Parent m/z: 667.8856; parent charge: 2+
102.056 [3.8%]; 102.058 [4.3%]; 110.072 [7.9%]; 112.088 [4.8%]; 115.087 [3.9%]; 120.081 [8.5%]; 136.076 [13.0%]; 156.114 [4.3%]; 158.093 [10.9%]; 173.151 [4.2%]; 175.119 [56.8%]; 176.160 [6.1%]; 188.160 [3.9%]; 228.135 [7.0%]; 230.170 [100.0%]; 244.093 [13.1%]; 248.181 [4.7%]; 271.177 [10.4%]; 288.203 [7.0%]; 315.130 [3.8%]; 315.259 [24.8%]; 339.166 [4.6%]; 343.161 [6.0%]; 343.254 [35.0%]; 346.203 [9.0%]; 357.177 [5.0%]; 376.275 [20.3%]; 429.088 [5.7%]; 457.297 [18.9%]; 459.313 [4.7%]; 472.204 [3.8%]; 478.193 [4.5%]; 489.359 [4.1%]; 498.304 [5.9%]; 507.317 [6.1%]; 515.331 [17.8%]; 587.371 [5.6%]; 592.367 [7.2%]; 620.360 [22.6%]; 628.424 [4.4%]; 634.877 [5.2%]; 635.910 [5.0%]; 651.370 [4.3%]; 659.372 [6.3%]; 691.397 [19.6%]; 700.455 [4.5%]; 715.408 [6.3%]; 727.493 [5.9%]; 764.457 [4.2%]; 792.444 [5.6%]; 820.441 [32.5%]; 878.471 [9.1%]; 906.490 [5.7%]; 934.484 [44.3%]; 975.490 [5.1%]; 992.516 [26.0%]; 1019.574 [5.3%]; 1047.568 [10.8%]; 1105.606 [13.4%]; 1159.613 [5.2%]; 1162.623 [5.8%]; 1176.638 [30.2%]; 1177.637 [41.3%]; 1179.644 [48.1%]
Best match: (+229.16)-LNYAENLLR 99%
Mods: a TMT 6/10/11-plex tag on the N-terminus
Molecular formula: C57[13C]4H100N15[15N]O17
Precursor error: +0.7 ppm
Share of listed intensity explained: 66%
Cleavages seen: 8 of 8
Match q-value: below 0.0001
Protein match: Acetoacetyl-CoA synthetase (Aacs, Q9JMI1)
Position in protein: 99-107
Organism: Rattus norvegicus
Neutral mass: 1333.757 Da
Residues whose order the peaks leave open: none
Fragment ions: 230.170 -> cleaved tag, 175.119 -> y1, 934.484 -> b6, 343.254 -> b1, 820.441 -> b5, 992.516 -> y8, 315.259 -> a1, 620.360 -> b3, 691.397 -> b4, 457.297 -> b2, 515.331 -> y4, 244.093 -> int EN, 136.076 -> imm Y, 158.093 -> y1-NH3, 1047.568 -> b7, 271.177 -> y2-NH3, 878.471 -> y7, 592.367 -> a3, 228.135 -> int NL, 288.203 -> y2, 715.408 -> y6, 659.372 -> p-NH3^2, 498.304 -> y4-NH3, 906.490 -> a6, 792.444 -> a5, 1019.574 -> a7, 975.490 -> y8-NH3, 357.177 -> int ENL, 112.088 -> imm R-NH3, 339.166 -> int ENL-H2O, 478.193 -> int NYAE, 102.056 -> imm E, 315.130 -> int AEN

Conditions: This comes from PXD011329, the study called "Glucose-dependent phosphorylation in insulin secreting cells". Sample source (organism): Rattus norvegicus. Conditions of this sample: strain: INS-1E; material: cell lysate; medium: Krebs-Ringer bicarbonate HEPES buffer; multiplexed conditions: high glucose 16.7 mM and low glucose 2.5 mM at 5, 30 and 60 min. Proteolysis was carried out with trypsin. Instrument of acquisition: LTQ Orbitrap Elite.